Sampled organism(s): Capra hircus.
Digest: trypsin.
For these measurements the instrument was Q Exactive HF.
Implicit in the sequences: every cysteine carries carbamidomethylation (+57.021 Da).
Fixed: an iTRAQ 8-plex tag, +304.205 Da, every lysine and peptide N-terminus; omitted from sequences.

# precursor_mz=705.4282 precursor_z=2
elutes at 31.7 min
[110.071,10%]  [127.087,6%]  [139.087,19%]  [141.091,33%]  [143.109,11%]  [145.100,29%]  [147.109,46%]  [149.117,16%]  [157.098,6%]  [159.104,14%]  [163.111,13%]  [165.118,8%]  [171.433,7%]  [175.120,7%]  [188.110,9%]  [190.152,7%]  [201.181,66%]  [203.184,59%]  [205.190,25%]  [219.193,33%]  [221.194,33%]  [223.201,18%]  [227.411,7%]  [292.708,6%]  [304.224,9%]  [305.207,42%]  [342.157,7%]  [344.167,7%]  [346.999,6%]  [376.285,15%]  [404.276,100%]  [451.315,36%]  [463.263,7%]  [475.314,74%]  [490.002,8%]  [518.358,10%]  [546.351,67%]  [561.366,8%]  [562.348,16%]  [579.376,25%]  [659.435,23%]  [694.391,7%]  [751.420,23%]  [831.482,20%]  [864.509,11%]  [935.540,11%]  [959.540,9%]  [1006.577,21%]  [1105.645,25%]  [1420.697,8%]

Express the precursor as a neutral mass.
It is 1408.842 Da, since (m/z − 1.00728) × 2 gives that value.

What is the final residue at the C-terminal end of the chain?
Lysine, symbol K.

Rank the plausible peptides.
VAAIGDQK
ID confidence: 0.99
Also possible: none

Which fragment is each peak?
404.276  b1
475.314  b2
546.351  b3
451.315  y1
579.376  y2
659.435  b4
751.420  y4
1006.577  y7
831.482  b6
562.348  y2-17
376.285  a1
935.540  y6
864.509  y5
518.358  a3
959.540  b7
561.366  y2-18

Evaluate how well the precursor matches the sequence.
The calculated m/z is 705.4322, so the error is -5.7 ppm.

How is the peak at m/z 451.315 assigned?
m/z 451.315: y1, the last residue (K), charge 1+.